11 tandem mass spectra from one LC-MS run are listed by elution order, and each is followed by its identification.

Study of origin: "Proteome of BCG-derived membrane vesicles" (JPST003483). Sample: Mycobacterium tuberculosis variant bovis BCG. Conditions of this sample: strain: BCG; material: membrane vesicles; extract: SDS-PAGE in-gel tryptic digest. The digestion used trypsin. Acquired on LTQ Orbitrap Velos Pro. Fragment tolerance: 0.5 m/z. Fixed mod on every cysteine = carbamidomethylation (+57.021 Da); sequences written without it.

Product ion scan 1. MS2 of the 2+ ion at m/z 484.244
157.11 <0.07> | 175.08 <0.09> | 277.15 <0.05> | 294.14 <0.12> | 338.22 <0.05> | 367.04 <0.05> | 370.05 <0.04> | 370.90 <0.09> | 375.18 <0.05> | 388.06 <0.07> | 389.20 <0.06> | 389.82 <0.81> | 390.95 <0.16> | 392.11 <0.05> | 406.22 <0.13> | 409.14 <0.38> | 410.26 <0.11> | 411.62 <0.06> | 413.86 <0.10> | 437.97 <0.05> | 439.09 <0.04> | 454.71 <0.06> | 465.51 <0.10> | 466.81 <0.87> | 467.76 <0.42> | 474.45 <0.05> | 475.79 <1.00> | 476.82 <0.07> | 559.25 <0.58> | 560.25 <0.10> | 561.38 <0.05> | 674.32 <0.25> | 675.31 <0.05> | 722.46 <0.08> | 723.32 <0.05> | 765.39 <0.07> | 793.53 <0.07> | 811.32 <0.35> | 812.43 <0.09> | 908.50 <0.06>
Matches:
1) RHDAAGNAR	99%
Monoisotopic mass: 966.4744 Da
Explained intensity: 35%
Stretches of unproven order: A4-A8
Assigned peaks: y1-18 (157.11) | y1 (175.08) | b2-17 (277.15) | b2 (294.14) | y8^2+ (406.22) | b3 (409.14) | b3 isotope (410.26) | y6 (559.25) | y6 isotope (560.25) | y7 (674.32) | y7 isotope (675.31) | a8 (765.39) | y8 (811.32) | y8 isotope (812.43)

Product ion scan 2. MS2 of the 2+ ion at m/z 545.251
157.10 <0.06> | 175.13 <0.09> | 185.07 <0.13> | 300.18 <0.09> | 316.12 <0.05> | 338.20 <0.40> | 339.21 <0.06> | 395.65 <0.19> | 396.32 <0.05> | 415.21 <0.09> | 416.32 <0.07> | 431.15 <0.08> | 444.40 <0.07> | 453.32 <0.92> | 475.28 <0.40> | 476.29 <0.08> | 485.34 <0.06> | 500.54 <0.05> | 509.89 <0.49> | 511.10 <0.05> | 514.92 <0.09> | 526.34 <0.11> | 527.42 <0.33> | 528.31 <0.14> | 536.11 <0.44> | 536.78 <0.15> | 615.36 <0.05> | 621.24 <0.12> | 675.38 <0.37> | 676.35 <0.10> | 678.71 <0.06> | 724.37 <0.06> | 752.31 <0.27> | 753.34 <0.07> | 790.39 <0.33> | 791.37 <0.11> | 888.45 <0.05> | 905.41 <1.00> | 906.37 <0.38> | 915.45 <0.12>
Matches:
1) ALDDEAHYR	99%
Monoisotopic mass: 1088.4887 Da
Explained intensity: 82%
Stretches of unproven order: E5-A6
Assigned peaks: y1 (175.13) | b2 (185.07) | b3 (300.18) | y2 (338.20) | y6^2+ (395.65) | b4 (415.21) | y7-18^2+ (444.40) | y7^2+ (453.32) | y3 (475.28) | y3 isotope (476.29) | y8^2+ (509.89) | b5-18 (526.34) | prec-18^2+ (536.11) | b6 (615.36) | y5 (675.38) | y5 isotope (676.35) | a7 (724.37) | b7 (752.31) | b7 isotope (753.34) | y6 (790.39) | y6 isotope (791.37) | y7-17 (888.45) | y7 (905.41) | y7 isotope (906.37) | b8 (915.45)

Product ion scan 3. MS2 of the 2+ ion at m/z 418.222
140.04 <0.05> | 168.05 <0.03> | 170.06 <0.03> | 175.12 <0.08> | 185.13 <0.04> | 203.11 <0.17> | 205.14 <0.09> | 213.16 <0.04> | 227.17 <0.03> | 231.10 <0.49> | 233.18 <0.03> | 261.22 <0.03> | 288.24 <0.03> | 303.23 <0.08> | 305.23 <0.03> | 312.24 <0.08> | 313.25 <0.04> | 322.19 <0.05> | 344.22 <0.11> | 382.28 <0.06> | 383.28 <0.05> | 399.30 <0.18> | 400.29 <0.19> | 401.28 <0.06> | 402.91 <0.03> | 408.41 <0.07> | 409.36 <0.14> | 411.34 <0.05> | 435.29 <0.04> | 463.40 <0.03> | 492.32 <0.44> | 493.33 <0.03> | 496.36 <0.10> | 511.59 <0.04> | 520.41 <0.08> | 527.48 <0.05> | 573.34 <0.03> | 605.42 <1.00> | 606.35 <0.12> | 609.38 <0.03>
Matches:
1) TEIGIM[Oxidation]R	99%
Monoisotopic mass: 834.4269 Da
Explained intensity: 69%
Stretches of unproven order: T1-E2
Assigned peaks: y1 (175.12) | a2 (203.11) | b2-18 (213.16) | b2 (231.10) | y5^2+ (303.23) | y2-17 (305.23) | y2 (322.19) | b3 (344.22) | b4 (401.28) | prec-18^2+ (409.36) | y3 (435.29) | y4 (492.32) | y4 isotope (493.33) | b5-18 (496.36) | y5 (605.42) | y5 isotope (606.35)

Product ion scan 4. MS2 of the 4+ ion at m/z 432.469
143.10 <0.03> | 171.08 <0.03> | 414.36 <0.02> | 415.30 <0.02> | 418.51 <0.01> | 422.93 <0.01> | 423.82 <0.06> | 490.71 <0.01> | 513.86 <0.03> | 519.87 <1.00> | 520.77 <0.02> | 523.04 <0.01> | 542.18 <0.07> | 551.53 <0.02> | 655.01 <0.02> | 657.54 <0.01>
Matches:
1) GLSRPDFDHDGELLR	90%
Monoisotopic mass: 1725.8434 Da
Explained intensity: 82%
Stretches of unproven order: G1-L2, S3-R15
Assigned peaks: a2 (143.10) | b2 (171.08) | y13^3+ (519.87) | y9-18^2+ (542.18)

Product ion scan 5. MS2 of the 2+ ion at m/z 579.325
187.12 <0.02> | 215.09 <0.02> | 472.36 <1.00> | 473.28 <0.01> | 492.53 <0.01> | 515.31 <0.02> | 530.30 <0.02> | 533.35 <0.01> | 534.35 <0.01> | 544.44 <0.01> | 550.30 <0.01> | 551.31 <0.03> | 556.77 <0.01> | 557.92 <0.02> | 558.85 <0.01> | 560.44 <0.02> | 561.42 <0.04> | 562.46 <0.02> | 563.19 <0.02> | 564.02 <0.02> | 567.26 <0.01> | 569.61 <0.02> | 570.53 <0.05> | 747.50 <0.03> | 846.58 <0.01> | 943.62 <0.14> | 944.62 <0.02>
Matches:
1) DVPVDVTTIAK	90%
Monoisotopic mass: 1156.6340 Da
Explained intensity: 77%
Stretches of unproven order: D1-V2, P3-V4, D5-K11
Assigned peaks: y9^2+ (472.36) | prec-18^2+ (570.53) | y7 (747.50) | y9 (943.62) | y9 isotope (944.62)

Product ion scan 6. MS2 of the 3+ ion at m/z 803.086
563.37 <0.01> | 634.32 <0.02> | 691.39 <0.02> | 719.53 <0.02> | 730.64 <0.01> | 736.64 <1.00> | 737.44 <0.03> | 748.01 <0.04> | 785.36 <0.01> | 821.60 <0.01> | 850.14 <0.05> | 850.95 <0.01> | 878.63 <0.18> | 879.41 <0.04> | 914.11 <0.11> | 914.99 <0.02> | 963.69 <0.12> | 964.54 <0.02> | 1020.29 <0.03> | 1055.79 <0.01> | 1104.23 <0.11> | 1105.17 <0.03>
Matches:
1) SIPAIVAGGFGGGGVAPSGGGDDKHVK	90%
Monoisotopic mass: 2406.2292 Da
Explained intensity: 86%
Stretches of unproven order: S1-I2, P3-A4, G9-F10, G11-K27
Assigned peaks: y25^3+ (736.64) | y17^2+ (748.01) | y19^2+ (850.14) | y20^2+ (878.63) | y21^2+ (914.11) | y22^2+ (963.69) | y23^2+ (1020.29) | y25^2+ (1104.23)

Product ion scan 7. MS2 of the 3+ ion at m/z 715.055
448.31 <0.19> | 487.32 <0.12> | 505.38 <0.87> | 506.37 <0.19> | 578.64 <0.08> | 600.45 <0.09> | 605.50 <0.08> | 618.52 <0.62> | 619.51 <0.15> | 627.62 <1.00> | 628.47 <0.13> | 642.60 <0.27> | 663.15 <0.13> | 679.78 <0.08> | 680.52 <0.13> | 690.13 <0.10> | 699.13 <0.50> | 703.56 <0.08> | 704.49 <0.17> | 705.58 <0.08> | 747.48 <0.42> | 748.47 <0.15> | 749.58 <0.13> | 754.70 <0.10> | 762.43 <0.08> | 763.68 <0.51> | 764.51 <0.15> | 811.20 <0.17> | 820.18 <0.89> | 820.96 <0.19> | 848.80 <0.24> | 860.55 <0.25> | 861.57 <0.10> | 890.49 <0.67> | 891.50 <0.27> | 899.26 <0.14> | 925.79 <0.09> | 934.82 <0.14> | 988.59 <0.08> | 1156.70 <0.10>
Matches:
1) KFDTLVDAPPAQLELGTATR	99%
Monoisotopic mass: 2142.1321 Da
Explained intensity: 90%
Stretches of unproven order: K1-L5, P10-A11, A18-R20
Assigned peaks: y4 (448.31) | y5-18 (487.32) | y5 (505.38) | y5 isotope (506.37) | b11^2+ (578.64) | y6-18 (600.45) | b5 (605.50) | y6 (618.52) | y6 isotope (619.51) | y12^2+ (627.62) | b12^2+ (642.60) | y13^2+ (663.15) | b13-18^2+ (690.13) | b13^2+ (699.13) | b6 (704.49) | b6 isotope (705.58) | y7 (747.48) | y7 isotope (748.47) | b14-18^2+ (754.70) | b14^2+ (763.68) | b15-18^2+ (811.20) | b15^2+ (820.18) | b16^2+ (848.80) | y8 (860.55) | y8 isotope (861.57) | b8 (890.49) | b8 isotope (891.50) | b17^2+ (899.26) | b18-18^2+ or y18-18^2+ (925.79) | y18^2+ or b18^2+ (934.82) | y9 (988.59) | y11 (1156.70)

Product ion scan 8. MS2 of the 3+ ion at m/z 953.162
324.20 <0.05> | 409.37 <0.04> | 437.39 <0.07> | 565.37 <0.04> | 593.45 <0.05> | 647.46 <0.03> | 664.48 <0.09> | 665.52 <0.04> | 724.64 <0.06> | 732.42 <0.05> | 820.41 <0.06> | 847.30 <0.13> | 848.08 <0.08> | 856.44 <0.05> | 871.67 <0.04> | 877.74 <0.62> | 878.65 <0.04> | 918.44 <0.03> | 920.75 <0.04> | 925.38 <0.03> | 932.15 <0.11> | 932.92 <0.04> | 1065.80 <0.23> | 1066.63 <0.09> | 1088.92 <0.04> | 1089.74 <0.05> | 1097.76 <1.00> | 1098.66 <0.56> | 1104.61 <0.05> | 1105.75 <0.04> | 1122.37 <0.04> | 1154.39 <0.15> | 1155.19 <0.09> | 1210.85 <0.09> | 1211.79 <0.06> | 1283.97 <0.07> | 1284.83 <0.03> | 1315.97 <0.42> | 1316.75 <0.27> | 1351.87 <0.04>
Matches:
1) VKPLLIPM[Oxidation]TSGQEPFVFHGQFTPDR	90%
Monoisotopic mass: 2856.4633 Da
Explained intensity: 52%
Stretches of unproven order: V1-K2, P3-L4, P7-E13, P14-V16, F17-H18, G19-R25
Assigned peaks: b6-17 (647.46) | b6 (664.48) | b6 isotope (665.52) | y12^2+ (724.64) | y7 (820.41) | b16^2+ or y23^3+ (877.74) | y19^2+ (1097.76) | y9 (1104.61) | y9 isotope (1105.75) | y20^2+ (1154.39) | y21^2+ (1210.85) | y23^2+ (1315.97)

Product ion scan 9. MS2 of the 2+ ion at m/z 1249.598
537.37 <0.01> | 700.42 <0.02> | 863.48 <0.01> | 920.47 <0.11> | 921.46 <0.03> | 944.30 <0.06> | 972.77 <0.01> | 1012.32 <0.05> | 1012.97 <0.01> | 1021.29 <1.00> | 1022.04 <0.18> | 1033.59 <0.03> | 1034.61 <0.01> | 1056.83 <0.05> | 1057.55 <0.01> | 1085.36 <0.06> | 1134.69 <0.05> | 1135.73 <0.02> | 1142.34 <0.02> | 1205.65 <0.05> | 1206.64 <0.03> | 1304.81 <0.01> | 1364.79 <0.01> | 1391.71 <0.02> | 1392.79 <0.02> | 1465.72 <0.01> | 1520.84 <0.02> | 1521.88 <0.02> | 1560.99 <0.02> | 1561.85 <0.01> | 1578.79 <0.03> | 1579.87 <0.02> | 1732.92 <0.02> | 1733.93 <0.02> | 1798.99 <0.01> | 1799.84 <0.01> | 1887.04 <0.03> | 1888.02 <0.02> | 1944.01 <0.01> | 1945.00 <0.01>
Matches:
1) DTLGAPGPGPDESVATLGYYSQFR	99%
Monoisotopic mass: 2497.1761 Da
Explained intensity: 81%
Stretches of unproven order: D1-L3, P6-G7, P8-D11, E12-S13, G18-Y19, Y20-R24
Assigned peaks: y5 (700.42) | y7 (920.47) | y7 isotope (921.46) | y17^2+ (944.30) | y19^2+ (1021.29) | y8 (1033.59) | y8 isotope (1034.61) | y20^2+ (1056.83) | y21^2+ (1085.36) | y9 (1134.69) | y9 isotope (1135.73) | y10 (1205.65) | y10 isotope (1206.64) | y11 (1304.81) | b15 (1364.79) | b16 (1465.72) | y13 (1520.84) | y13 isotope (1521.88) | b17-18 (1560.99) | b17 (1578.79) | b17 isotope (1579.87) | b19 (1798.99) | b19 isotope (1799.84) | y17 (1887.04) | y17 isotope (1888.02)

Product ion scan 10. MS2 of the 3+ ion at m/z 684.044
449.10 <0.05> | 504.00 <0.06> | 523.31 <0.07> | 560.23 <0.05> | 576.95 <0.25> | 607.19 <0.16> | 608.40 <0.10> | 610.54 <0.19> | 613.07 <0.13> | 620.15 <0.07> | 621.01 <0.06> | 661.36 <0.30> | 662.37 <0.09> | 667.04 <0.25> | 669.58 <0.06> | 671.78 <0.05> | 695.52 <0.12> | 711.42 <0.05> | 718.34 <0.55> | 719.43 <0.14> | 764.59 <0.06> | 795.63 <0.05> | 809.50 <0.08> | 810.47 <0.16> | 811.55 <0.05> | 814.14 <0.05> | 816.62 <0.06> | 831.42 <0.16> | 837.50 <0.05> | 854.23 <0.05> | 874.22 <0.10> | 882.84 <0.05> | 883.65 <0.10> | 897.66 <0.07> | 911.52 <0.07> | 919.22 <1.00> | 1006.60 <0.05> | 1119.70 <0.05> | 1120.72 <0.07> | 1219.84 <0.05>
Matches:
1) NVPLVTAPLSQVLGPTCQR	90%
Monoisotopic mass: 2049.1041 Da
Explained intensity: 59%
Stretches of unproven order: N1-V2, P3-L4, T6-Q11, P15-R19
Assigned peaks: b5 (523.31) | b12^2+ (610.54) | y5 (661.36) | y5 isotope (662.37) | b13^2+ (667.04) | b7 or b14^2+ (695.52) | y6 (718.34) | y6 isotope (719.43) | y15^2+ (814.14) | y7 (831.42) | y17^2+ (919.22) | b11 (1120.72) | b12 (1219.84)

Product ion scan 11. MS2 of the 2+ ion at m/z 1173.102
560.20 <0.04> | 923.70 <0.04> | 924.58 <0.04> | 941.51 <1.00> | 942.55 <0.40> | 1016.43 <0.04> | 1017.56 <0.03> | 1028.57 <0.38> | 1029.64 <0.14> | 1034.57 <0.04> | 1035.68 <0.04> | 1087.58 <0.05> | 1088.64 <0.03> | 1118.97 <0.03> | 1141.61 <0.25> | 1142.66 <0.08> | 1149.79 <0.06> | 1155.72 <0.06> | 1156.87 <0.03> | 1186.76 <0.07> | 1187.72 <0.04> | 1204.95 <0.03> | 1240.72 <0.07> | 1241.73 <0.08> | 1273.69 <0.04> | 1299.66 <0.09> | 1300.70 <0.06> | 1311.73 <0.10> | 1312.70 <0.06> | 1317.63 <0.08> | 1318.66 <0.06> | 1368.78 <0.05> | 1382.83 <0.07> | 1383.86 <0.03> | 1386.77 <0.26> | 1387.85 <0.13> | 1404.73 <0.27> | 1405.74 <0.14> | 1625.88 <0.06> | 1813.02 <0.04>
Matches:
1) YVATVADGWAAVLSPPGWTQQK	90%
Monoisotopic mass: 2344.1852 Da
Explained intensity: 87%
Stretches of unproven order: Y1-D7, G8-W9, P15-K22
Assigned peaks: y8-17 (924.58) | y8 (941.51) | y8 isotope (942.55) | b10-18 (1016.43) | b10-18 isotope (1017.56) | y9 (1028.57) | y9 isotope (1029.64) | b10 (1034.57) | b11-18 (1087.58) | b11-18 isotope (1088.64) | y10 (1141.61) | y10 isotope (1142.66) | b12-18 (1186.76) | b12-18 isotope (1187.72) | y11 (1240.72) | b13-18 (1299.66) | y12 (1311.73) | y12 isotope (1312.70) | b13 (1317.63) | b13 isotope (1318.66) | y13 (1382.83) | y13 isotope (1383.86) | b14-18 (1386.77) | b14-18 isotope (1387.85) | b14 (1404.73) | b14 isotope (1405.74) | y15 (1625.88)